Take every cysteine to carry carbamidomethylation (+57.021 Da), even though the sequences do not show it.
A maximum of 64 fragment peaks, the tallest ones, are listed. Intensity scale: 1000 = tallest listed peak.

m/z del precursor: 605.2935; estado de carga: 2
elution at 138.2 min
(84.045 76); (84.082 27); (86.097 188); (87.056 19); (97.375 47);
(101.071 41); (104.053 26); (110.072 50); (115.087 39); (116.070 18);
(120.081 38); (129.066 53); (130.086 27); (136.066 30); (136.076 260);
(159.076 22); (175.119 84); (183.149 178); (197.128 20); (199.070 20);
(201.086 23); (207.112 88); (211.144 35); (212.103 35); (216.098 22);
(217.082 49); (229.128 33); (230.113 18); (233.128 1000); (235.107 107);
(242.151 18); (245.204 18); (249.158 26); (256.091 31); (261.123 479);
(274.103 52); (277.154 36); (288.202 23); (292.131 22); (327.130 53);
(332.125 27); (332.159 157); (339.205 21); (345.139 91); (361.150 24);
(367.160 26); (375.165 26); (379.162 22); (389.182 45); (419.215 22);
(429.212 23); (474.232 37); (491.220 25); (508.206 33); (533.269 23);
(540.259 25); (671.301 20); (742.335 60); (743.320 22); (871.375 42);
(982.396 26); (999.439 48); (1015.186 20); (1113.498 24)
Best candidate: PLQEAMMYAR
Reliability: 0.90
Monoisotopic mass: 1208.5682 Da | Explained intensity: 28% | From protein: Flagellar associated protein (CHLRE_14g614850v5, A0A2K3CXH6) | Position in protein: 1642-1651 | Neutral mass: 1208.572 Da
Fragment assignments:
mz,ion
84.045,imm(E-H2O)
86.097,imm(L/I)
101.071,imm(Q)
104.053,imm(M)
136.076,imm(Y)
175.119,y1
183.149,a2
211.144,b2
229.128,y2-NH3
332.125,internal EAM
339.205,b3
491.220,y8-H2O++
540.259,y4
671.301,y5
742.335,y6
871.375,y7
999.439,y8

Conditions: Sample: Chlamydomonas reinhardtii. Recorded for this sample: strain: M32; genotype: wild type; material: isolated cilia. Protease used: trypsin. Instrument and fragmentation method: Q Exactive HF, HCD.